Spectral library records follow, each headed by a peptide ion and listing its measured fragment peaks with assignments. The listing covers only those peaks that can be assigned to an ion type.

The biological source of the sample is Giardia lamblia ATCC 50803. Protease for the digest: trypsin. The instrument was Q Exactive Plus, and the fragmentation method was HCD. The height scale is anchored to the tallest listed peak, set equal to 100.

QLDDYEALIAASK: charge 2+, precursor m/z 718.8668
(101.071,36.1) <a1>, (102.055,18.7) <E immonium>, (129.102,84.3) <y1-H2O>
(130.086,27.4) <y1-NH3>, (136.076,100.0) <Y immonium>, (147.113,53.8) <y1>
(199.180,35.9) <int(LI-CO)>, (214.155,93.9) <a2>, (224.139,20.9) <b2-H2O>
(225.123,38.1) <b2-NH3>, (227.175,100.0) <int(LI)>, (231.061,17.0) <int(DD)>
(234.145,58.5) <y2>, (242.150,32.3) <b2>, (305.182,44.6) <y3>
(329.182,50.9) <a3>, (339.167,14.8) <b3-H2O>, (340.149,23.7) <b3-NH3>
(376.219,89.8) <y4>, (454.192,26.4) <b4-H2O>, (455.177,58.8) <b4-NH3>
(489.304,39.6) <y5>, (602.388,35.6) <y6>, (618.242,16.5) <b5-NH3>
(673.425,64.6) <y7>, (709.863,87.5) <prec-H2O++>, (747.281,13.8) <b6-NH3>
(802.468,53.2) <y8>, (817.332,15.8) <b7-H2O>, (818.324,16.9) <b7-NH3>
(930.417,23.9) <b8-H2O>, (965.530,32.7) <y9>, (1080.565,16.8) <y10>
(1195.586,45.3) <y11>
Probability correct: 0.99